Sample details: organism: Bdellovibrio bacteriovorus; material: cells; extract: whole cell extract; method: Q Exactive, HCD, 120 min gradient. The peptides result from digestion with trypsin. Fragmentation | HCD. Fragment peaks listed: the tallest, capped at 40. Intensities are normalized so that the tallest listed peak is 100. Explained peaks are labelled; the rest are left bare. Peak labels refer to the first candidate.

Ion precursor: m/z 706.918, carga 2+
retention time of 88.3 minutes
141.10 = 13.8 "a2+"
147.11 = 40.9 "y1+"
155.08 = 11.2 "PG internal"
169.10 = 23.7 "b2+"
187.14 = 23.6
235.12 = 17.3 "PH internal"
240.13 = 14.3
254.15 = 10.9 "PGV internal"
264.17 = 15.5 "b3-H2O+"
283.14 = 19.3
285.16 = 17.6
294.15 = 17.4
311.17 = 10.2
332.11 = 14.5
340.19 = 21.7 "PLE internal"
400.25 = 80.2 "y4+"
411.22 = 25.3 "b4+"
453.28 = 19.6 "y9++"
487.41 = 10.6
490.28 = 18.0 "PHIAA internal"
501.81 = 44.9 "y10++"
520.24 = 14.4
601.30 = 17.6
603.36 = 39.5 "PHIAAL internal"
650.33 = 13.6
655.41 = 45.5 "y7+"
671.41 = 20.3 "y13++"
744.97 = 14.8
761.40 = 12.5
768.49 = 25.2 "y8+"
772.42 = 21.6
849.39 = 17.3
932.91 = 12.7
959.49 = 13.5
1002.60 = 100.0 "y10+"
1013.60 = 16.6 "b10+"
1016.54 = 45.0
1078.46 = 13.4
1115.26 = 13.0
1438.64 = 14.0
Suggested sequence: APLEPHIAALPGVK
Confidence: 0.99
Alternatives: nothing close
Modified residues: none; Elemental formula: C66H109N17O17; Theoretical neutral mass: 1411.8187 Da; Explained intensity: 63%; Bonds covered: 8 of 13; Protein match: Methyltransferase (B9G79_15210, A0A1Z3NBG3); Taxon: Bdellovibrio bacteriovorus; Residues whose order the peaks leave open: L3-E4, A8-L10, P11-V13